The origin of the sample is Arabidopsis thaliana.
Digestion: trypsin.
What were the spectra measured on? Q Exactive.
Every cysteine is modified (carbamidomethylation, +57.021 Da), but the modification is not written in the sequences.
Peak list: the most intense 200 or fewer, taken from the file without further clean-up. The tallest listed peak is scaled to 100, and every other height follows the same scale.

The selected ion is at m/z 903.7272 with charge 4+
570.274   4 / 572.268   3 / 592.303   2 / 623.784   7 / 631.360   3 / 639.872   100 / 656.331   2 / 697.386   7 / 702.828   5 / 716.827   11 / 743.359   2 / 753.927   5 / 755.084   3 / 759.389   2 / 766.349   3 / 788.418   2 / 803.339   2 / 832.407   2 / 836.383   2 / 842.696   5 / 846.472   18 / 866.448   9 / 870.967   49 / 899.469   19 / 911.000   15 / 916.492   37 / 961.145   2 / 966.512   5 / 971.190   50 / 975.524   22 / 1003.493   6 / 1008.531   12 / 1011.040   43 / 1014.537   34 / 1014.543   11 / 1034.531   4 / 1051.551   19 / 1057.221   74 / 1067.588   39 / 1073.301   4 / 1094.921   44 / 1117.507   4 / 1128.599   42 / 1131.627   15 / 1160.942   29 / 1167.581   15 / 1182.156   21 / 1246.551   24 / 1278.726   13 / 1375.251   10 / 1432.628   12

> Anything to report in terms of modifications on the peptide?
Nope.

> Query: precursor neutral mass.
Neutral mass = 4 × (m/z − 1.00728) = 3610.880 Da.

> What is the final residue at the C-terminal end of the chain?
The residue is arginine (R).

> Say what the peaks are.
570.274 → int(PTLEE)
572.268 → b5
631.360 → y11-NH3^2
639.872 → y11^2
697.386 → y12^2
753.927 → y13^2
846.472 → y15^2
870.967 → y31^4
899.469 → p-NH3^4
911.000 → y16^2
966.512 → y8-NH3
971.190 → y26^3
975.524 → y17^2
1011.040 → y18^2
1057.221 → y28^3
1067.588 → y19^2
1094.921 → y29^3
1128.599 → y30^3
1131.627 → y20^2
1160.942 → y31^3
1167.581 → b21^2
1182.156 → y21^2
1278.726 → y11

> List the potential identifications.
1) MPTLEEYGTNLTKLAEEGKLDPVVGRQPQIER	0.99